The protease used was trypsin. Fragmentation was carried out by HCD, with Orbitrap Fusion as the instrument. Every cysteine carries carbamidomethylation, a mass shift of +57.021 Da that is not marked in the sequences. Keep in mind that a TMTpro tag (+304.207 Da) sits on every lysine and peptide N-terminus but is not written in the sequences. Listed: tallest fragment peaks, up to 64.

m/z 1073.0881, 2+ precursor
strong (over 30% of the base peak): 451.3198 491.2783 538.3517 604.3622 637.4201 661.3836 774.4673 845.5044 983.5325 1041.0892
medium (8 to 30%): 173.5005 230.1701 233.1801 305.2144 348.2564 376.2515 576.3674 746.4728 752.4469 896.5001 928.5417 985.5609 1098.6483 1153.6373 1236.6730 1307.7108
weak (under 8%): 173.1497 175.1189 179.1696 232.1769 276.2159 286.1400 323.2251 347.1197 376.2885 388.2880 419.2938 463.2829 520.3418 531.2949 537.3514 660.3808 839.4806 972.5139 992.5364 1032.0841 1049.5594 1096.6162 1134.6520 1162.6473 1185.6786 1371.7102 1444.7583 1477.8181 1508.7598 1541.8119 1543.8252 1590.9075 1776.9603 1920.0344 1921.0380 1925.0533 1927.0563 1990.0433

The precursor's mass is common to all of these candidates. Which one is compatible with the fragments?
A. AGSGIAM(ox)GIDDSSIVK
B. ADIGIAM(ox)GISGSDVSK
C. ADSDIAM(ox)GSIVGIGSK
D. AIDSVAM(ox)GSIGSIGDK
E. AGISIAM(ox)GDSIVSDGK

Choice B, ADIGIAM(ox)GISGSDVSK.

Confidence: firm
Peak annotations: {"451.32": "y1", "538.35": "y2", "637.42": "y3", "752.45": "y4", "839.48": "y5", "896.50": "y6", "983.53": "y7", "1096.62": "y8", "1153.64": "y9", "1371.71": "y11", "1541.81": "y13", "376.25": "b1", "491.28": "b2", "604.36": "b3", "661.38": "b4", "774.47": "b5", "845.50": "b6", "992.54": "b7", "1049.56": "b8", "1162.65": "b9", "1508.76": "b13", "520.34": "y2-H2O", "1236.67": "y10-CH4SO", "1307.71": "y11-CH4SO", "1477.82": "y13-CH4SO", "1590.91": "y14-CH4SO", "928.54": "b7-CH4SO", "985.56": "b8-CH4SO", "1098.65": "b9-CH4SO", "1185.68": "b10-CH4SO", "1444.76": "b13-CH4SO", "1543.83": "b14-CH4SO", "348.26": "a1", "463.28": "a2", "576.37": "a3", "746.47": "a5", "1134.65": "a9", "1041.09": "precursor-CH4SO^2+", "286.14": "int DIG", "347.12": "int SGSD", "305.21": "cleaved tag"}